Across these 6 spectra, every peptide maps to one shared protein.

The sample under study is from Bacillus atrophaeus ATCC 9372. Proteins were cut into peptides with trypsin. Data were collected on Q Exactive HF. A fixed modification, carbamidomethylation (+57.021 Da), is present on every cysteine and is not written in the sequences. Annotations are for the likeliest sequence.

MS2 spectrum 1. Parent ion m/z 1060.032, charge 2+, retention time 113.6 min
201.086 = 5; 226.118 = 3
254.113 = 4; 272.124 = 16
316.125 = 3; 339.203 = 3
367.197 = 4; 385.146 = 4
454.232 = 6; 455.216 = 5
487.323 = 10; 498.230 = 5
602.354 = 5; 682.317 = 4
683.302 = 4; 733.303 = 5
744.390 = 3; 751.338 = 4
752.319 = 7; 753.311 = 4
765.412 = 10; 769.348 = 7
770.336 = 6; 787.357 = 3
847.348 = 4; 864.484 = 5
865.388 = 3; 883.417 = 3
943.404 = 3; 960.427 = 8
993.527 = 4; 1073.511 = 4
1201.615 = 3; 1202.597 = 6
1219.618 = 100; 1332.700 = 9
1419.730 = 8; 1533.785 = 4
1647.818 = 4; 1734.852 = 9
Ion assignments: 487.32 [y4], 602.35 [y5], 765.41 [y6], 864.48 [y7], 993.53 [y8], 1219.62 [y10], 1332.70 [y11], 1419.73 [y12], 1533.79 [y13], 1647.82 [y14], 1734.85 [y15], 201.09 [b2], 272.12 [b3], 787.36 [b8], 1201.62 [y10-H2O], 1202.60 [y10-NH3], 254.11 [b3-H2O], 367.20 [b4-H2O], 454.23 [b5-H2O], 682.32 [b7-H2O], 683.30 [b7-NH3], 769.35 [b8-H2O], 770.34 [b8-NH3], 883.42 [b9-NH3], 316.13 [SNN internal], 455.22 [PEEV internal], 733.30 [PEEVYD internal]
Rank 1: EAALSNNSIPEEVYDNLIK
Confidence: very high, 99%
Also possible: nothing close

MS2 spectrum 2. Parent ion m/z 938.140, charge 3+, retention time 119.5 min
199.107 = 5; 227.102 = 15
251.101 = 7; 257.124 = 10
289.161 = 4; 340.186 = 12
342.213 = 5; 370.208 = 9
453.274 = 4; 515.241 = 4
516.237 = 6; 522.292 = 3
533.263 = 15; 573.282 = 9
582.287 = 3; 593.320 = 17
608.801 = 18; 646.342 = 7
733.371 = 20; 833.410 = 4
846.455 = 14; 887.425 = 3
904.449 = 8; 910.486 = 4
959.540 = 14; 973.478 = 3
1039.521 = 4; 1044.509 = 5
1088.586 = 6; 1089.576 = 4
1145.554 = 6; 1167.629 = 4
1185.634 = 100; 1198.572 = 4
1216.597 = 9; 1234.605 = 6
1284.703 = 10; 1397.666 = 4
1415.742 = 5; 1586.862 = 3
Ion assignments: 646.34 [y5], 733.37 [y6], 846.46 [y7], 959.54 [y8], 1088.59 [y9], 1185.63 [y10], 593.32 [y10 2+], 1284.70 [y11], 1415.74 [y12], 257.12 [b3], 370.21 [b4], 833.41 [b8], 904.45 [b9], 1234.61 [b13], 1397.67 [b14], 515.24 [y4-H2O], 1167.63 [y10-H2O], 887.43 [b9-NH3], 973.48 [b10-H2O], 1044.51 [b11-H2O], 1145.55 [b12-H2O], 1216.60 [b13-H2O], 342.21 [a4], 199.11 [PE-CO internal], 227.10 [PE internal], 340.19 [PEI internal]
Rank 1: AANLYTQAASATAYMVPEILSIQEEK
Confidence: very high, 99%
Also possible: nothing close

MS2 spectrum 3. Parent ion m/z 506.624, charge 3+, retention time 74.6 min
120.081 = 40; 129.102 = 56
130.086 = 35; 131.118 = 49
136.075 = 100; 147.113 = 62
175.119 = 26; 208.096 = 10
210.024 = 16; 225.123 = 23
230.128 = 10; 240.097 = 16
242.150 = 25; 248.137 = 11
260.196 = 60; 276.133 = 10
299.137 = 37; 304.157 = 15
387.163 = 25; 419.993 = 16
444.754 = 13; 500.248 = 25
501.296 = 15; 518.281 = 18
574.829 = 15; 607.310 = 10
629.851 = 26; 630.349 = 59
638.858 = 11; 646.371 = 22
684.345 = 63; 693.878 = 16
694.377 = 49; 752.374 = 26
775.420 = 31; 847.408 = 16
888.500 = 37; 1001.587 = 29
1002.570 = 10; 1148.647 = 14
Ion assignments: 147.11 [y1], 260.20 [y2], 518.28 [y4], 646.37 [y5], 775.42 [y6], 888.50 [y7], 444.75 [y7 2+], 1001.59 [y8], 501.30 [y8 2+], 1148.65 [y9], 574.83 [y9 2+], 638.86 [y10 2+], 242.15 [b2], 129.10 [y1-H2O], 130.09 [y1-NH3], 629.85 [y10-H2O 2+], 693.88 [y11-H2O 2+], 694.38 [y11-NH3 2+], 225.12 [b2-NH3], 500.25 [b4-NH3], 248.14 [QF-CO internal], 276.13 [QF internal], 120.08 [F immonium]
Rank 1: LQQFLLEKEELK
Confidence: very high, 99%
Also possible: nothing close

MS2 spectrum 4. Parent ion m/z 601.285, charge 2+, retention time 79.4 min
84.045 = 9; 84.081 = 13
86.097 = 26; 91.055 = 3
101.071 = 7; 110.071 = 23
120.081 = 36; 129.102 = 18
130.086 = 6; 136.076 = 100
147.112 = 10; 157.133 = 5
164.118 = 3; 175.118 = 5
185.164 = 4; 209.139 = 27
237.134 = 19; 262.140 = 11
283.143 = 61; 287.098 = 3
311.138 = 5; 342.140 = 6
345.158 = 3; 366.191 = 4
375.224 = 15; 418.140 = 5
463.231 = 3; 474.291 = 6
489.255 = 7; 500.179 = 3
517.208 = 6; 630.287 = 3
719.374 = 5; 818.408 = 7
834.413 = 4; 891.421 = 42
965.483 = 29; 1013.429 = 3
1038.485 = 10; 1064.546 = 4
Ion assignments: 147.11 [y1], 262.14 [y2], 375.22 [y3], 474.29 [y4], 719.37 [y6], 891.42 [y8], 1038.49 [y9], 311.14 [b2], 129.10 [y1-H2O], 130.09 [y1-NH3], 283.14 [a2], 287.10 [GDN internal], 345.16 [NMV internal], 418.14 [GDNM internal], 84.08 [K-NH3 immonium], 86.10 [L/I immonium], 120.08 [F immonium], 136.08 [Y immonium]
Rank 1: YFGDNMVIDK
Confidence: very high, 99%
Also possible: nothing close
Likely co-fragmented peptide: HVFTIDWAGR [z=2] - 175.12 [y1], 237.13 [b2], 489.26 [y4], 818.41 [y7], 965.48 [y8], 1064.55 [y9]

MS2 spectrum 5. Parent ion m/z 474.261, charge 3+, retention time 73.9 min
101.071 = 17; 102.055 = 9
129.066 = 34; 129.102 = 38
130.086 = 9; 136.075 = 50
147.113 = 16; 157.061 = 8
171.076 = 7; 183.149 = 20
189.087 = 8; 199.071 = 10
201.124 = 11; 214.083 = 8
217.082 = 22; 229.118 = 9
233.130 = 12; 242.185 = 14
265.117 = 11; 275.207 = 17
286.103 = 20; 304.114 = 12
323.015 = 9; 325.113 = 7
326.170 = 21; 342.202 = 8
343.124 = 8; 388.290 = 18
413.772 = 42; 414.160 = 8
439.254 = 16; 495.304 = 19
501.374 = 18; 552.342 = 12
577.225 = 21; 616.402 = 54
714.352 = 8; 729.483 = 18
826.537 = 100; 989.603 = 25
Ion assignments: 147.11 [y1], 275.21 [y2], 388.29 [y3], 501.37 [y4], 616.40 [y5], 729.48 [y6], 826.54 [y7], 413.77 [y7 2+], 989.60 [y8], 495.30 [y8 2+], 129.07 [b2], 129.10 [y1-H2O], 130.09 [y1-NH3], 414.16 [b5-H2O], 577.23 [b6-H2O], 101.07 [a2], 189.09 [SE-CO internal], 199.07 [SE-H2O internal], 201.12 [ID-CO internal], 217.08 [SE internal], 229.12 [ID internal], 242.19 [LK internal], 286.10 [SSE-H2O internal], 304.11 [SSE internal], 326.17 [PID internal], 342.20 [IDI internal], 439.25 [PIDI internal], 552.34 [PIDIL internal], 102.06 [E immonium], 136.08 [Y immonium]
Rank 1: AGSSEYPIDILKK
Confidence: very high, 99%
Also possible: nothing close

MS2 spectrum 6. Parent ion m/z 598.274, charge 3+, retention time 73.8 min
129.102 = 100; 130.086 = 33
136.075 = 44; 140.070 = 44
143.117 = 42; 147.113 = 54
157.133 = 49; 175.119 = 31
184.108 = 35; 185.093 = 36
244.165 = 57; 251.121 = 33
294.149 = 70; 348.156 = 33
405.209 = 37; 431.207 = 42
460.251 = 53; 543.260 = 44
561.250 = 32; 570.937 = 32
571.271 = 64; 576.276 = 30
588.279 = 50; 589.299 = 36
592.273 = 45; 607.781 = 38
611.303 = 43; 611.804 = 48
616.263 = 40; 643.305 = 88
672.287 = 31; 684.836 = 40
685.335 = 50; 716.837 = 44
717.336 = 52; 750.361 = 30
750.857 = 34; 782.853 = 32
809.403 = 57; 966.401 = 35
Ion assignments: 147.11 [y1], 294.15 [y2], 431.21 [y3], 809.40 [y6], 405.21 [y6 2+], 543.26 [y8 2+], 607.78 [y9 2+], 643.31 [y10 2+], 716.84 [y11 2+], 561.25 [b9 2+], 129.10 [y1-H2O], 130.09 [y1-NH3], 611.30 [y10-CH4SO 2+], 684.84 [y11-CH4SO 2+], 966.40 [b8-H2O], 616.26 [b10-H2O 2+], 592.27 [precursor-H2O 3+], 348.16 [FAE internal], 611.80 [y10-CH4SO 2+ isotope], 685.34 [y11-CH4SO 2+ isotope], 717.34 [y11 2+ isotope]
Rank 1: QTMFAEFEHQIHM[Oxidation]K
Confidence: very high, 99%
Also possible: nothing close

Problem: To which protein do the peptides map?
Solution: Oligopeptidase F (BATR1942_03410, A0ABM5LV82).

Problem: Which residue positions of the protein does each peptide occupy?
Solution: AANLYTQAASATAYMVPEILSIQEEK (164-189), LQQFLLEKEELK (190-201), EAALSNNSIPEEVYDNLIK (323-341), QTMFAEFEHQIHMK (526-539), YFGDNMVIDK (562-571), AGSSEYPIDILKK (623-635).

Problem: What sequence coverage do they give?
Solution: 94 of its 670 residues (14%).